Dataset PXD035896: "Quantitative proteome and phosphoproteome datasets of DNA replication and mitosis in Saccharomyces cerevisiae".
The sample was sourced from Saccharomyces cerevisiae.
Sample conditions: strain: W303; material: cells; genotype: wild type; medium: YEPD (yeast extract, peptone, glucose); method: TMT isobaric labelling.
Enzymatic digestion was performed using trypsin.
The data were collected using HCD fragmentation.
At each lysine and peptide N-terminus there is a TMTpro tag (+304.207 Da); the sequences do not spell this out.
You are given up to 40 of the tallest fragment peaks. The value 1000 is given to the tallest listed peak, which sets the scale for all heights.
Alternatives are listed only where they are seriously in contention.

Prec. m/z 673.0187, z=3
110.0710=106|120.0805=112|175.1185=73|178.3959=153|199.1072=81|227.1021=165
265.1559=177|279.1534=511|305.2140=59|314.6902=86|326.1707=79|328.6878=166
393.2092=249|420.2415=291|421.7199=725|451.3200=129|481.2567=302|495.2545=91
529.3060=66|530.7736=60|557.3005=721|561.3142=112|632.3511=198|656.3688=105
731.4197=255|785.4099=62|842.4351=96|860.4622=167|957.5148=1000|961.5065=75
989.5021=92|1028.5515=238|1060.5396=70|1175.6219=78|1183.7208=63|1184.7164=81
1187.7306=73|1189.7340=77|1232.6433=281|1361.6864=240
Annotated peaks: 957.5148 -> y8, 421.7199 -> b5 2+, 557.3005 -> b2, 279.1534 -> b2 2+, 420.2415 -> b1, 1232.6433 -> y11, 731.4197 -> y6, 393.2092 -> b4 2+, 1361.6864 -> y12, 1028.5515 -> y9, 632.3511 -> y5, 860.4622 -> y7, 328.6878 -> b3 2+, 227.1021 -> int PE, 120.0805 -> imm(F), 561.3142 -> y4, 110.0710 -> imm(H), 656.3688 -> b3, 842.4351 -> b5, 989.5021 -> b6, 495.2545 -> b6 2+, 199.1072 -> int PE-CO, 326.1707 -> int PEV, 1175.6219 -> y10, 961.5065 -> a6, 175.1185 -> y1, 1060.5396 -> b7, 529.3060 -> a2, 785.4099 -> b4, 530.7736 -> b7 2+, 305.2140 -> cleaved tag
Interpretation: DHVEGFAPEVAWVTR - secure
Chemical formula: C86[13C]7H138N22[15N]2O26 | Calculated monoisotopic mass: 2016.0390 Da | From protein: Putative proline--tRNA ligase YHR020W (YHR020W, P38708) | Location: 263-277 | Organism: Saccharomyces cerevisiae